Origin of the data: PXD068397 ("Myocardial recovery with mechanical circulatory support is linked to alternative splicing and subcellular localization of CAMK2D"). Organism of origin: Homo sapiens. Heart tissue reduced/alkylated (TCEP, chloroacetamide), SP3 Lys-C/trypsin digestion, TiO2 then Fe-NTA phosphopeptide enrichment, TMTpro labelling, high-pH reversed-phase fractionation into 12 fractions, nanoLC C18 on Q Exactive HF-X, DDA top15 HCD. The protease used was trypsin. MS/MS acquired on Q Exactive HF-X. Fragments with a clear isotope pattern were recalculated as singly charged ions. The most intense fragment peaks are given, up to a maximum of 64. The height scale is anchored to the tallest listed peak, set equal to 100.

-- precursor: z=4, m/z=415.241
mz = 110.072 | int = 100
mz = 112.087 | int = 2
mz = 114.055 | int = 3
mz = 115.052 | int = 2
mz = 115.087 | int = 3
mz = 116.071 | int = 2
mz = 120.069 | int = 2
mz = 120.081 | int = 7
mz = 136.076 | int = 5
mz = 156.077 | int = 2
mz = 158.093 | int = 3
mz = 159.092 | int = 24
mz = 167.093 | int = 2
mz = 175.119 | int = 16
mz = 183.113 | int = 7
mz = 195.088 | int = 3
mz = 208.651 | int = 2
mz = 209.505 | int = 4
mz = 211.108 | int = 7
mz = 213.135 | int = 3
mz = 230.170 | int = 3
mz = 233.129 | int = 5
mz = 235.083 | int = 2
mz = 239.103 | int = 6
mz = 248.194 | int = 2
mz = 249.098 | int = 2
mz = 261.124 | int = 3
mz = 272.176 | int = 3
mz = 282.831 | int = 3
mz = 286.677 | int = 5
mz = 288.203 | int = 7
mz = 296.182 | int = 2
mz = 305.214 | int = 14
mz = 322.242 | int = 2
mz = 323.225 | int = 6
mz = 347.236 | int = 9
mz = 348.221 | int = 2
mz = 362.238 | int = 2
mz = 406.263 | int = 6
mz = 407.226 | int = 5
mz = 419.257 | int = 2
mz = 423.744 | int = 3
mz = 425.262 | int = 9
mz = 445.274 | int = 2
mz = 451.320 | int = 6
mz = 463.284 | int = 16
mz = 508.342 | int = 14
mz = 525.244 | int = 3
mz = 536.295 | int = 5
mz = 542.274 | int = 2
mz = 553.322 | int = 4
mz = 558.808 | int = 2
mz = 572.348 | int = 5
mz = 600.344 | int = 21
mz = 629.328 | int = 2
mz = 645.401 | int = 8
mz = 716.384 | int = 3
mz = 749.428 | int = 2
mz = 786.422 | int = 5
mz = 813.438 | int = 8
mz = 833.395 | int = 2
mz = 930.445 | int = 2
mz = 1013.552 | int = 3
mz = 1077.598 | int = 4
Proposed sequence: [TMTpro]-TGHWLNHGK[TMTpro]
ID confidence: 0.99
Chemical formula: C63[13C]14H118N18[15N]4O18; Monoisotopic mass: 1656.9346 Da; Cleavages seen: 7 of 8; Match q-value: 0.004; Species: Homo sapiens; Order not shown by the fragments: L5-N6
Identified fragments: 110.07 (immonium H); 159.09 (immonium W); 167.09 (int GH-CO); 195.09 (int GH); 305.21 (cleaved tag); 406.26 (b1); 445.27 (b2-H2O); 451.32 (y1); 463.28 (b2); 508.34 (y2); 553.32 (precursor+++); 572.35 (a3); 600.34 (b3); 645.40 (y3); 786.42 (b4); 1013.55 (b6)